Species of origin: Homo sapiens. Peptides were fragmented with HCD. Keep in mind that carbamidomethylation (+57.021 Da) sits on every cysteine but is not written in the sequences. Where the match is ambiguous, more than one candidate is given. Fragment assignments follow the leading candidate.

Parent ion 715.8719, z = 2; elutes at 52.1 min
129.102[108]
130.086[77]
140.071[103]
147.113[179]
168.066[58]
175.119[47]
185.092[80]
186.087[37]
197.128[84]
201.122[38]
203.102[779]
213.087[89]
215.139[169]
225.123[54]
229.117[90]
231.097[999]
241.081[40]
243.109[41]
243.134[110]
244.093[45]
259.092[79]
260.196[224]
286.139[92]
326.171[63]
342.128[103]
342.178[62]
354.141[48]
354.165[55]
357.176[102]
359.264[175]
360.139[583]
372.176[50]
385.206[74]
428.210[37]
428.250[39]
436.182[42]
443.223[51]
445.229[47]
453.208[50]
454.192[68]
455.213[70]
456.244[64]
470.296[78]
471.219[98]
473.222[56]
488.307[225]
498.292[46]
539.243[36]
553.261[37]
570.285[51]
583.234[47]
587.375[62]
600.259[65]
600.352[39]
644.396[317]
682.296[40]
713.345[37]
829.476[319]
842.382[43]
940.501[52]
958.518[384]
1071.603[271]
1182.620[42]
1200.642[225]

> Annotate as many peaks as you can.
147.113 y1 +K
260.196 y2 +L
359.264 y3 +V
488.307 y4 +E
587.375 y5 +V
644.396 y6 +G
829.476 y8 +NA
958.518 y9 +E
1071.603 y10 +L
1200.642 y11 +E
231.097 b2 +TE
360.139 b3 +E
473.222 b4 +L
129.102 y1-H2O
130.086 y1-NH3
470.296 y4-H2O
940.501 y9-H2O
213.087 b2-H2O
342.128 b3-H2O
455.213 b4-H2O
203.102 a2
445.229 a4
186.087 internal-NA
201.122 internal-VE-CO
215.139 internal-EL-CO
225.123 internal-EL-H2O
229.117 internal-VE
241.081 internal-EE-H2O
243.109 internal-NAG
243.134 internal-EL
244.093 internal-EN
259.092 internal-EE
286.139 internal-GVE
342.178 internal-NAGV
354.165 internal-EEL-H2O
357.176 internal-LEN
372.176 internal-EEL
385.206 internal-GVEV
428.210 internal-LENA

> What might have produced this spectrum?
{"TEELENAGVEVLK": 0.99}

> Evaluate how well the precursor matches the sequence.
Theoretical m/z = 715.8723, thus error = -0.6 ppm.

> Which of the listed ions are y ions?
y1, y2, y3, y4, y5, y6, y8, y9, y10 and y11.

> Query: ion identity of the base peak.
Assignment for m/z 231.097: b2, i.e. the first 2 residues (TE), charge 1+.

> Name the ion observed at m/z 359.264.
The annotation at m/z 359.264 is y3, which stands for the last 3 residues (VLK), charge 1+.